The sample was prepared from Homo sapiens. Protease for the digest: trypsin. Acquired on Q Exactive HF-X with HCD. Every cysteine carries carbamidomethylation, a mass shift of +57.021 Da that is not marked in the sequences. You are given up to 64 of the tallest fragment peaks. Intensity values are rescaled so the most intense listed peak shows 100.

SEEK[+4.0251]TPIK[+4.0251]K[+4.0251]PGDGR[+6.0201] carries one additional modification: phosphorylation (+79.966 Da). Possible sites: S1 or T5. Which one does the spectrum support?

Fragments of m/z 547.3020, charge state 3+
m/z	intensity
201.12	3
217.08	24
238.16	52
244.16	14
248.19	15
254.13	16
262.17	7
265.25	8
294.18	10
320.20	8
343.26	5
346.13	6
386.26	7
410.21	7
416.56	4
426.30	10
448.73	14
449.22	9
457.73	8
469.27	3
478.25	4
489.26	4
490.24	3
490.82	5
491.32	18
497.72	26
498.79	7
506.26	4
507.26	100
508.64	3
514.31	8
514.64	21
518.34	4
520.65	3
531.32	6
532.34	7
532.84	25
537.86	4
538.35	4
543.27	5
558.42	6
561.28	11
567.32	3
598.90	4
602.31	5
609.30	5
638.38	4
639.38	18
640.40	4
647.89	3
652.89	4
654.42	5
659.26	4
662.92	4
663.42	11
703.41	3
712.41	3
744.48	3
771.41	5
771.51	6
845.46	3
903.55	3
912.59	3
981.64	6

The observation of b2 at 217.08, b3 at 346.13 and b4 at 478.25 is consistent with T5 and inconsistent with S1. The answer is T5, corresponding to SEEK[+4.0251]T[+79.9663]PIK[+4.0251]K[+4.0251]PGDGR[+6.0201].

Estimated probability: 99%
Marked peaks:
m/z 217.08: b2
m/z 238.16: y2
m/z 244.16: int(EK[+4.0251]-H2O)
m/z 254.13: y5 2+
m/z 262.17: int(EK[+4.0251])
m/z 265.25: int(K[+4.0251]K[+4.0251])
m/z 320.20: y6 2+
m/z 343.26: int(PIK[+4.0251])
m/z 346.13: b3
m/z 386.26: y7 2+
m/z 410.21: y4
m/z 478.25: b4
m/z 489.26: y5-H2O
m/z 490.24: y5-NH3
m/z 491.32: y9 2+
m/z 507.26: y5
m/z 514.64: p-H3PO4 3+
m/z 532.84: y10-H3PO4 2+
m/z 561.28: b5-H3PO4
m/z 567.32: b9 2+
m/z 598.90: y11-H3PO4 2+
m/z 639.38: y6
m/z 647.89: y11 2+
m/z 652.89: b12-H3PO4 2+
m/z 659.26: b5
m/z 663.42: y12-H3PO4 2+
m/z 703.41: y12-H2O 2+
m/z 712.41: y12 2+
m/z 903.55: b8-H3PO4
m/z 981.64: y9